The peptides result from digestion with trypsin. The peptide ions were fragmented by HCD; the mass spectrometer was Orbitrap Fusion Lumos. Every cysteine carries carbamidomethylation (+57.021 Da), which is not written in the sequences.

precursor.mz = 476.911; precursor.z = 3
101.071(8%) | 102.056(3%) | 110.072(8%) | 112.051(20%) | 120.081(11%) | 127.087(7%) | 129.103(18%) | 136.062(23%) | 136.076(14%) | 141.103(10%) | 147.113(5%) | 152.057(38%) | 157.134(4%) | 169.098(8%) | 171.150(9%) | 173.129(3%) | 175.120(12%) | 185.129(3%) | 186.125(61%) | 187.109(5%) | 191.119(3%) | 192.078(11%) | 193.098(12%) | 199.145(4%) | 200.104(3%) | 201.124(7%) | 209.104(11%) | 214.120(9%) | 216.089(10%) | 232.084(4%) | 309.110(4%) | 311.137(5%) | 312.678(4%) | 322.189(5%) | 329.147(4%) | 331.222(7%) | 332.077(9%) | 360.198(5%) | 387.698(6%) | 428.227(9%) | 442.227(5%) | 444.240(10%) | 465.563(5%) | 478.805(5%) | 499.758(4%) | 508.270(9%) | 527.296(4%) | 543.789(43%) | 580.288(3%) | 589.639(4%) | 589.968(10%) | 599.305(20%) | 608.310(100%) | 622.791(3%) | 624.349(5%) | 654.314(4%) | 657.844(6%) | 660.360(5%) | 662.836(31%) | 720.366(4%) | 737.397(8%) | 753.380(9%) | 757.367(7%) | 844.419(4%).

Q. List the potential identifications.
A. NVEAQIAENERR (prob. 99%)

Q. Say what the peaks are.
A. 175.120 -> y(1) | 331.222 -> y(2) | 387.698 -> y(6) 2+ | 444.240 -> y(7) 2+ | 508.270 -> y(8) 2+ | 543.789 -> y(9) 2+ | 608.310 -> y(10) 2+ | 657.844 -> y(11) 2+ | 214.120 -> b(2) | 757.367 -> y(6)-NH3 | 499.758 -> y(8)-NH3 2+ | 599.305 -> y(10)-H2O 2+ | 186.125 -> a(2) | 157.134 -> internal IA-CO | 185.129 -> internal IA | 200.104 -> internal AQ | 311.137 -> internal EAQ-H2O | 329.147 -> internal EAQ | 101.071 -> imm. Q | 102.056 -> imm. E

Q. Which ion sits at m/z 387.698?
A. m/z 387.698 is assigned as y(6) 2+, that is, the last 6 residues (AENERR), charge 2+.

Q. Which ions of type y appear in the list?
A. y1, y2, y6, y7, y8, y9, y10 and y11.

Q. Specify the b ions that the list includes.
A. b2.

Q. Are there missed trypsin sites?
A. Total missed: 1 (after R11).